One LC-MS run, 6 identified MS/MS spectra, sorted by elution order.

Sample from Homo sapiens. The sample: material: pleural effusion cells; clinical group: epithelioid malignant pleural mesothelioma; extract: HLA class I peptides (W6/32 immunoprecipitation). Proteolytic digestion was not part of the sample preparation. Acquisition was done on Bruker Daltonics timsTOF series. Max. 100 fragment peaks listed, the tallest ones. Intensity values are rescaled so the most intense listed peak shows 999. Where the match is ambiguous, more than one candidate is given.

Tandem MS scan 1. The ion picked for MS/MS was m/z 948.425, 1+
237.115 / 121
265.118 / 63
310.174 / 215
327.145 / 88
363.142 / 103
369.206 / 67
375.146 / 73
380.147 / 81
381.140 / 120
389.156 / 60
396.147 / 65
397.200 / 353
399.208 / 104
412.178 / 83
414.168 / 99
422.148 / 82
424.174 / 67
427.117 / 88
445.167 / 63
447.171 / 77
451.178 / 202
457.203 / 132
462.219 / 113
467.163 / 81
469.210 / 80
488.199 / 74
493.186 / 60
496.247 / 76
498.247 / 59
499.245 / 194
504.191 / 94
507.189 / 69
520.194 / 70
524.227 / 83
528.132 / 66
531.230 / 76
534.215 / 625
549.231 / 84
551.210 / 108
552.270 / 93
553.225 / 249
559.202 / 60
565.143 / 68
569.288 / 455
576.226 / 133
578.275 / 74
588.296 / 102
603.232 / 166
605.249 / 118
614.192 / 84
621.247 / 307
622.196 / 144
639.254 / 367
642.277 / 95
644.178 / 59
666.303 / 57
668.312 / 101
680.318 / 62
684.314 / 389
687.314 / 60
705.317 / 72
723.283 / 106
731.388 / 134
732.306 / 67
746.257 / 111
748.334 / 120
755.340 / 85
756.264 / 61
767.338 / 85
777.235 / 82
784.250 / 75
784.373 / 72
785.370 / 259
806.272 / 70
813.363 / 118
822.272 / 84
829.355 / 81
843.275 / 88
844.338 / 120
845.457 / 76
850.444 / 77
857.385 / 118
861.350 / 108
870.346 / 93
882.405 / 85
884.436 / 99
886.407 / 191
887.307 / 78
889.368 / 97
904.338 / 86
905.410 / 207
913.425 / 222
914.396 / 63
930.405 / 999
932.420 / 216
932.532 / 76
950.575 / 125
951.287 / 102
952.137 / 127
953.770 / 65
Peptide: YTDATSKY (confidence 0.99)
Precursor neutral mass: 947.418 Da
Peak identities:
m/z 237.115: a2
m/z 265.118: b2
m/z 310.174: y2
m/z 375.146: int. DATS
m/z 380.147: b3
m/z 397.200: y3
m/z 451.178: b4
m/z 498.247: y4
m/z 534.215: b5-H2O
m/z 552.270: y5-NH3
m/z 569.288: y5
m/z 621.247: b6-H2O
m/z 639.254: b6
m/z 666.303: y6-H2O
m/z 684.314: y6
m/z 767.338: b7
m/z 785.370: y7
m/z 930.405: prec-H2O

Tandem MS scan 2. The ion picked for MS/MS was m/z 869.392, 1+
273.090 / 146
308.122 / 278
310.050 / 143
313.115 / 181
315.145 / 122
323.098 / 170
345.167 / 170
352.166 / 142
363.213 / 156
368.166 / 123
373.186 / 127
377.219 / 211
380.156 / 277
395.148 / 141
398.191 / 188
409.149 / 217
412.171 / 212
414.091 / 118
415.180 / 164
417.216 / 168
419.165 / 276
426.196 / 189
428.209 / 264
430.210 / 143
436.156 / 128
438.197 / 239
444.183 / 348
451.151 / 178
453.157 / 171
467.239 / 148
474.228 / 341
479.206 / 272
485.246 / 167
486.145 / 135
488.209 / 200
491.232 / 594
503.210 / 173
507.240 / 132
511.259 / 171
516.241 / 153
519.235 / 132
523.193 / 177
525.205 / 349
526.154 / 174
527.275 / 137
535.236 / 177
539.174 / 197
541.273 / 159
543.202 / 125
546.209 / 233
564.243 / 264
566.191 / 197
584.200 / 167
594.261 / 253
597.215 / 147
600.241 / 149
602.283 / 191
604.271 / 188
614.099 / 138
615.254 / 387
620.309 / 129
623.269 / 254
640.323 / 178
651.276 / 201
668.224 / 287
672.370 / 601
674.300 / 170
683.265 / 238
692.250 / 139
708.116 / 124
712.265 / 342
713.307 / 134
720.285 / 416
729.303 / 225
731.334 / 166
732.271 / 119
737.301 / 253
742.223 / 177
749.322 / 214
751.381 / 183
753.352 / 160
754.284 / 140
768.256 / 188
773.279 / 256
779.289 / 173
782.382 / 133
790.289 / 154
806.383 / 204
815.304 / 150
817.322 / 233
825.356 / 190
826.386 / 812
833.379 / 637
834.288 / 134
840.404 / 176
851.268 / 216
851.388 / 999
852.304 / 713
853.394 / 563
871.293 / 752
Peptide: SYGAQGSSL (confidence 0.99)
Precursor neutral mass: 868.385 Da
Peak identities:
m/z 308.122: b3
m/z 345.167: y4-H2O
m/z 474.228: y5-NH3
m/z 491.232: y5
m/z 507.240: b5
m/z 546.209: b6-H2O
m/z 564.243: b6
m/z 602.283: y7-NH3
m/z 651.276: b7
m/z 720.285: b8-H2O
m/z 782.382: y8
m/z 851.388: prec-H2O

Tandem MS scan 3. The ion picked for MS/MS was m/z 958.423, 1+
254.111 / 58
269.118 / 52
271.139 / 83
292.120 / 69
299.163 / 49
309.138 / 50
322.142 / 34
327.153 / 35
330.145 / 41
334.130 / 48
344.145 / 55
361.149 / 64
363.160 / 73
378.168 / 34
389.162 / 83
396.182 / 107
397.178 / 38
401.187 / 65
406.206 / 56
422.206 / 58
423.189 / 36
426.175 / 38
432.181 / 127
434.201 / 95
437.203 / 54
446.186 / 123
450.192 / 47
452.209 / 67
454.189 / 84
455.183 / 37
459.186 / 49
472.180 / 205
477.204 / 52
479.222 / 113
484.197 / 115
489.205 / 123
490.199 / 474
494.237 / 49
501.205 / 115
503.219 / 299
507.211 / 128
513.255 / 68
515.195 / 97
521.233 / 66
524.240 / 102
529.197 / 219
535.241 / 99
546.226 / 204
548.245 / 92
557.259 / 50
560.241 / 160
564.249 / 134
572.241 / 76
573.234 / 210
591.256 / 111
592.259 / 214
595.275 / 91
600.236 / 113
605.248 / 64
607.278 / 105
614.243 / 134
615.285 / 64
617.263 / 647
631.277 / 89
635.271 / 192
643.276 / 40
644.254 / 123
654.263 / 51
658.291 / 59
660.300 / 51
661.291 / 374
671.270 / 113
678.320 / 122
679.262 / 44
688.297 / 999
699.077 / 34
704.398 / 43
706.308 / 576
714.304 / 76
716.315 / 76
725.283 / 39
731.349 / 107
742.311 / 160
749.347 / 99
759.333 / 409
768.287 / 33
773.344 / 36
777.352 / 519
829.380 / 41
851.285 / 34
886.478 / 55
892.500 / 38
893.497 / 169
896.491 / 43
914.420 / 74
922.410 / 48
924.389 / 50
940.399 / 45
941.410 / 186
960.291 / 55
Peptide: GQGTYGAAAY (confidence 0.99)
Precursor neutral mass: 957.416 Da
Peak identities:
m/z 271.139: int. GAAA
m/z 322.142: int. GTY
m/z 344.145: b4
m/z 363.160: int. YGAA
m/z 450.192: int. QGTY
m/z 452.209: y5
m/z 479.222: a5
m/z 489.205: b5-H2O
m/z 490.199: b5-NH3
m/z 507.211: b5
m/z 546.226: b6-H2O
m/z 564.249: b6
m/z 607.278: a7
m/z 615.285: y6
m/z 617.263: b7-H2O
m/z 635.271: b7
m/z 678.320: a8
m/z 688.297: b8-H2O
m/z 706.308: b8
m/z 716.315: y7
m/z 749.347: a9
m/z 759.333: b9-H2O
m/z 773.344: y8
m/z 777.352: b9
m/z 940.399: prec-H2O
m/z 941.410: prec-NH3

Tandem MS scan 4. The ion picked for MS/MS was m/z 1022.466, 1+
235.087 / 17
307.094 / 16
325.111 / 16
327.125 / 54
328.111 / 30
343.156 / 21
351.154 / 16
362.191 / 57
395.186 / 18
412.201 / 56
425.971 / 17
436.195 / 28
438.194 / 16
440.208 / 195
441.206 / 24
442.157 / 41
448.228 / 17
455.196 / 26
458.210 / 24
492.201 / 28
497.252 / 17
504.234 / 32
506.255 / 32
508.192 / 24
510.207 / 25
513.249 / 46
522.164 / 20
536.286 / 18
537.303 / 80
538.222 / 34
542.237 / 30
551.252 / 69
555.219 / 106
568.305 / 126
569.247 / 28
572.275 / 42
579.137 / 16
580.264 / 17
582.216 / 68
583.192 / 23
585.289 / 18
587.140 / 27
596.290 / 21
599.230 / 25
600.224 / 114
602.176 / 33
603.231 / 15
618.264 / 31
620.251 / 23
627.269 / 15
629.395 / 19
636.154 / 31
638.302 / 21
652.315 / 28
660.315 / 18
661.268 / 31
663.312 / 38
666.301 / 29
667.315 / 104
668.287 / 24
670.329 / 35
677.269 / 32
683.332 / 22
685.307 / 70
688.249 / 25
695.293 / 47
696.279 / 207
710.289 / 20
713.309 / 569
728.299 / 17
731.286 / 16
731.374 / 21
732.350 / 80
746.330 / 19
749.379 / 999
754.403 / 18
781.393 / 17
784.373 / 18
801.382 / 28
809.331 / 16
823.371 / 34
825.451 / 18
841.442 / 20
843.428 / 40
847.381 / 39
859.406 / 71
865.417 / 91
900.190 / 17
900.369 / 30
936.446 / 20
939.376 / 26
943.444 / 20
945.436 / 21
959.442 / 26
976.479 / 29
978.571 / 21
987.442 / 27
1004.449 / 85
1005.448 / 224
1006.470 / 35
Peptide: SADPDNLKY (confidence 0.99)
Precursor neutral mass: 1021.459 Da
Peak identities:
m/z 327.125: int. PDN
m/z 328.111: int. DPD
m/z 343.156: int. DNL
m/z 440.208: int. PDNL
m/z 441.206: int. PDNL iso1
m/z 442.157: int. DPDN
m/z 537.303: y4
m/z 568.305: int. PDNLK
m/z 582.216: b6-H2O
m/z 583.192: b6-NH3
m/z 600.224: b6
m/z 685.307: a7
m/z 695.293: b7-H2O
m/z 696.279: b7-NH3
m/z 713.309: b7
m/z 731.374: y6-H2O
m/z 732.350: y6-NH3
m/z 749.379: y6
m/z 847.381: y7-NH3
m/z 1005.448: prec-NH3

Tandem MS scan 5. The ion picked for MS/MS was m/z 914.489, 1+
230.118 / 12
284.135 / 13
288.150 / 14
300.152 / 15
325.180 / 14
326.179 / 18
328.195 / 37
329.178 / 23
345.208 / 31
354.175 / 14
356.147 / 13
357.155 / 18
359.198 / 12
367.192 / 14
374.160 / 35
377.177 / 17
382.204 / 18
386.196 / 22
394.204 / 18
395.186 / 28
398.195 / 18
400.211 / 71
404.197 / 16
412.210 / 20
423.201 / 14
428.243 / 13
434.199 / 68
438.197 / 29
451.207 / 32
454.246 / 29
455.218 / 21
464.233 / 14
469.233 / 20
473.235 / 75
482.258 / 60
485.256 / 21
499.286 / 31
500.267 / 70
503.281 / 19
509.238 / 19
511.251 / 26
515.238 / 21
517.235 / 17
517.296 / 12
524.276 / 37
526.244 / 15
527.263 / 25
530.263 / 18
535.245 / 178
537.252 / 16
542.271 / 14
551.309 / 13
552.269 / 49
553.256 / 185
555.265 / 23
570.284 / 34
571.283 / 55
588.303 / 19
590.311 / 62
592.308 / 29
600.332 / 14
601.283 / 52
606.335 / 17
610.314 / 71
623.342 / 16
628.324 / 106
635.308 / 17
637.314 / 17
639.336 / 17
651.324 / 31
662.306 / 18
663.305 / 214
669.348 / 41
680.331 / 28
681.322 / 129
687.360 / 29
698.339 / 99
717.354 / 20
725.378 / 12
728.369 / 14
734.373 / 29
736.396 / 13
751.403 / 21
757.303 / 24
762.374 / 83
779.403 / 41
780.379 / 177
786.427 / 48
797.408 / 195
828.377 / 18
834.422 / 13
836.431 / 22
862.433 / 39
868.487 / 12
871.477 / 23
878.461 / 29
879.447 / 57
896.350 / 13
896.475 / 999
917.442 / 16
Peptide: QPVSGTQVV (confidence 0.99)
Precursor neutral mass: 913.482 Da
Peak identities:
m/z 325.180: b3
m/z 329.178: int. TQV
m/z 345.208: y3
m/z 374.160: int. SGTQ
m/z 386.196: int. GTQV
m/z 394.204: b4-H2O
m/z 395.186: b4-NH3
m/z 412.210: b4
m/z 428.243: y4-H2O
m/z 469.233: b5
m/z 485.256: y5-H2O
m/z 503.281: y5
m/z 552.269: b6-H2O
m/z 553.256: b6-NH3
m/z 570.284: b6
m/z 590.311: y6
m/z 680.331: b7-H2O
m/z 681.322: b7-NH3
m/z 698.339: b7
m/z 779.403: b8-H2O
m/z 780.379: b8-NH3
m/z 786.427: y8
m/z 797.408: b8
m/z 896.475: prec-H2O

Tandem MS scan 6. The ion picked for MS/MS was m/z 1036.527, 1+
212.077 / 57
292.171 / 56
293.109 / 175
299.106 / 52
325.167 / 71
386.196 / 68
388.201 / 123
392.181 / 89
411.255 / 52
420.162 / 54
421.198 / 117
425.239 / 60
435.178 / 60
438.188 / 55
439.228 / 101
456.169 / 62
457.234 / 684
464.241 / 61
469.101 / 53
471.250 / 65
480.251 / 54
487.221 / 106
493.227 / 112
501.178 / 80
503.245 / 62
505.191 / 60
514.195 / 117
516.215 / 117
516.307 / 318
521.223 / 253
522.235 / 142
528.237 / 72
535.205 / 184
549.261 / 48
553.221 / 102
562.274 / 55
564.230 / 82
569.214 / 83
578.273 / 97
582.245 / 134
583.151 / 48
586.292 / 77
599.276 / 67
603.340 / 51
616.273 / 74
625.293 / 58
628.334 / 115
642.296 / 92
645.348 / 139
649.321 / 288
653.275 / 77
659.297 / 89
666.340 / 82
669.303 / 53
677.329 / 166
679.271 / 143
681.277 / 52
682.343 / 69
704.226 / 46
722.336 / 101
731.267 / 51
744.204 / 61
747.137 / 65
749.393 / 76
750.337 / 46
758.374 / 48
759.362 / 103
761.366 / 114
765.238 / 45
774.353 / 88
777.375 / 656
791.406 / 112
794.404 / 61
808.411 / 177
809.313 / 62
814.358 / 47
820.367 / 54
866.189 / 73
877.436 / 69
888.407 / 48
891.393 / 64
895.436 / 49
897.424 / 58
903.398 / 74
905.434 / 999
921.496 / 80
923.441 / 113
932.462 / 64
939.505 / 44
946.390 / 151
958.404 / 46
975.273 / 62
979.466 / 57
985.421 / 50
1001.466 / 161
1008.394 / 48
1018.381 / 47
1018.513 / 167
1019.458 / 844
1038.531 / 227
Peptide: DIYEKQQL (confidence 0.99)
Precursor neutral mass: 1035.520 Da
Peak identities:
m/z 386.196: int. EKQ
m/z 392.181: b3
m/z 493.227: a4
m/z 516.307: y4
m/z 521.223: b4
m/z 522.235: b4 iso1
m/z 549.261: int. YEKQ
m/z 628.334: y5-NH3
m/z 645.348: y5
m/z 649.321: b5
m/z 759.362: b6-H2O
m/z 777.375: b6
m/z 791.406: y6-NH3
m/z 808.411: y6
m/z 877.436: a7
m/z 888.407: b7-NH3
m/z 905.434: b7
m/z 921.496: y7
m/z 1018.513: prec-H2O